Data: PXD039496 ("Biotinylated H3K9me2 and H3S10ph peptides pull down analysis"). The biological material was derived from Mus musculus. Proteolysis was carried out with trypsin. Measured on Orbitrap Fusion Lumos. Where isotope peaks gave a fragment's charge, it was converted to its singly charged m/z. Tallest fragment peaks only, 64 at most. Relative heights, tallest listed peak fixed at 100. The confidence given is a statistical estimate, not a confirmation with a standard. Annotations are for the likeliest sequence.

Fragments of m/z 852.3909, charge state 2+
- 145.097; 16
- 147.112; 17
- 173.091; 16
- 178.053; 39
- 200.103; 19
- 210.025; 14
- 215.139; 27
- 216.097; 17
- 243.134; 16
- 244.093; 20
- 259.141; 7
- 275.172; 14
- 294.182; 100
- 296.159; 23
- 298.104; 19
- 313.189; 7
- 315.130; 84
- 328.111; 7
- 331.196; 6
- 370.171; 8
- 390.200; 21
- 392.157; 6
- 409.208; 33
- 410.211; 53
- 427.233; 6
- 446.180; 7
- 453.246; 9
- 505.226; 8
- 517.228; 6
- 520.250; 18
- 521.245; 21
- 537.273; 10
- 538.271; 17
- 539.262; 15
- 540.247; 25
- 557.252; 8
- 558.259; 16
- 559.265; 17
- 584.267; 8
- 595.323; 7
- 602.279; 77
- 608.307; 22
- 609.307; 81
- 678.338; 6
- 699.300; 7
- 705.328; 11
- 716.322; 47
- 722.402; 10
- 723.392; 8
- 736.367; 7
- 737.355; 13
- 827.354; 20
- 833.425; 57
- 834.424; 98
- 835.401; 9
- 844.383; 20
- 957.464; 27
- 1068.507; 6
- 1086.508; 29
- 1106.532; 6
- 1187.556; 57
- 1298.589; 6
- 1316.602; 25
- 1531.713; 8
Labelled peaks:
145.097: a2
147.112: y1
173.091: b2
244.093: internal DGA
275.172: y3
370.171: b4-H2O
390.200: y4
453.246: internal LQNP
505.226: y5
517.228: b5
584.267: y6-H2O
602.279: y6
699.300: y7-NH3
716.322: y7
827.354: y8-NH3
844.383: y8
957.464: y9
1068.507: y10-H2O
1086.508: y10
1187.556: y11
1298.589: y12-H2O
1316.602: y12
Peptide matches:
  TASQETELQNPDDGAK, 0.99
PTMs: none
Elemental formula: C68H110N20O31
Theoretical neutral mass: 1702.7646 Da
Explained intensity: 32%
Backbone bonds with an ion: 12 of 15
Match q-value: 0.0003
Organism: Mus musculus
Measured neutral mass: 1702.767 Da
Residues the ladder does not order: T1-A2, S3-Q4, G14-A15